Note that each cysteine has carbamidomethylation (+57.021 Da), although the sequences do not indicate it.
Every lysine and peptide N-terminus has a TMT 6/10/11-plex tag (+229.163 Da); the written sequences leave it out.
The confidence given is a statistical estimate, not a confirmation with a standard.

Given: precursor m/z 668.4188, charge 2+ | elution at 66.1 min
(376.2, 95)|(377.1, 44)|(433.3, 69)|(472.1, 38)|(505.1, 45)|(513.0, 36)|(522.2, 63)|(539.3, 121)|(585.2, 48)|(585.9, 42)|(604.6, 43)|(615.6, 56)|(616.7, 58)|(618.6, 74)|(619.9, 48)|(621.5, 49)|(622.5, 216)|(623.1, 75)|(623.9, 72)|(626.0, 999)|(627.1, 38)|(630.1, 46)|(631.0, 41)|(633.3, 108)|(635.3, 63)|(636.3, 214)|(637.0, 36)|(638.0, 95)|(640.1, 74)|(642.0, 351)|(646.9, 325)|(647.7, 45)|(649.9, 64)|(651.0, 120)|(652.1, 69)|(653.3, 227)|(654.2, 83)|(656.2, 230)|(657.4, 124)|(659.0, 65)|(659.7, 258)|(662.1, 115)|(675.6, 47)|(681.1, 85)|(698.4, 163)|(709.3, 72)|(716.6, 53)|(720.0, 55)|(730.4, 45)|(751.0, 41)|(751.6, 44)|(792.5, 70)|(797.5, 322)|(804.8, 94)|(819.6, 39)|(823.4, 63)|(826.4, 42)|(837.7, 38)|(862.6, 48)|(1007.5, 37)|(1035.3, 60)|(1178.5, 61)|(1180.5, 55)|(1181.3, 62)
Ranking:
  AGNLLVPLGPR: 99%
Calculated monoisotopic mass: 1334.8237 Da
Explained intensity: 17%
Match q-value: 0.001
Protein match: Cullin-9 (Cul9, Q80TT8)
Protein positions: 7-17
Organism: Mus musculus
Ions assigned: b6+ at 797.5 | precursor-H2O++ at 659.7 | b5+ at 698.4 | y5+ at 539.3 | y7++ at 376.2 | y5-NH3+ at 522.2 | b4+ at 585.2 | b3+ at 472.1 | b8+ at 1007.5

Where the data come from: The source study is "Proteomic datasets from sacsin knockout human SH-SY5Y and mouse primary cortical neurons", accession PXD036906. The sample comes from Mus musculus. Enzyme used for proteolysis: trypsin. For these spectra the fragmentation method was CID. Fragments were measured at unit resolution, so match them within 0.5 m/z.